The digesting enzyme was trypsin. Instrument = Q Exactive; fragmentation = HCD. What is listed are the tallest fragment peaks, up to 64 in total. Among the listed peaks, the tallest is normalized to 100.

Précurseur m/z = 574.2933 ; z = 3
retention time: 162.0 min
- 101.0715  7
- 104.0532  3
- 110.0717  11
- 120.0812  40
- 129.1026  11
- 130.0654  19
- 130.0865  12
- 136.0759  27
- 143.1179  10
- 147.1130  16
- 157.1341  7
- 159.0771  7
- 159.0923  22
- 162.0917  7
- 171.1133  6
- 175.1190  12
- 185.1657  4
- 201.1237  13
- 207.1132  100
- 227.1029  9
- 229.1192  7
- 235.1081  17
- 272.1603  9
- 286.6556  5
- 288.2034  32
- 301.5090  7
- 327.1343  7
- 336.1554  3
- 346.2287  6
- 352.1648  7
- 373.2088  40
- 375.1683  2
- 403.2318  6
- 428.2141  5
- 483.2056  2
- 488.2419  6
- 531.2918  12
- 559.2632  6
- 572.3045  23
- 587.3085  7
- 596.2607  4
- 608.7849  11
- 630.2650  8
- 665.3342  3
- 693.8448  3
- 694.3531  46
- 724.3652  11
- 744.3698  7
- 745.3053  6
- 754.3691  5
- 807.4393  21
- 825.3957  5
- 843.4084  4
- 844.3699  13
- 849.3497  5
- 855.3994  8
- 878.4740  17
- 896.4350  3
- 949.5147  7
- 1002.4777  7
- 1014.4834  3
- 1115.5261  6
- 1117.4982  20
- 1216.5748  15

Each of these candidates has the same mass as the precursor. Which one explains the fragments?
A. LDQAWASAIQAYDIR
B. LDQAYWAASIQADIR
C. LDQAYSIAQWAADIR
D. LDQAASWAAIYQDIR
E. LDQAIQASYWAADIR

Best fit: D

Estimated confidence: 99%
Matched peaks: 175.1190 -> y1; 288.2034 -> y2; 403.2318 -> y3; 531.2918 -> y4; 694.3531 -> y5; 807.4393 -> y6; 878.4740 -> y7; 949.5147 -> y8; 229.1192 -> b2; 428.2141 -> b4; 843.4084 -> b8; 825.3957 -> b8-H2O; 896.4350 -> b9-H2O; 201.1237 -> a2; 101.0715 -> imm. Q; 136.0759 -> imm. Y; 159.0923 -> imm. W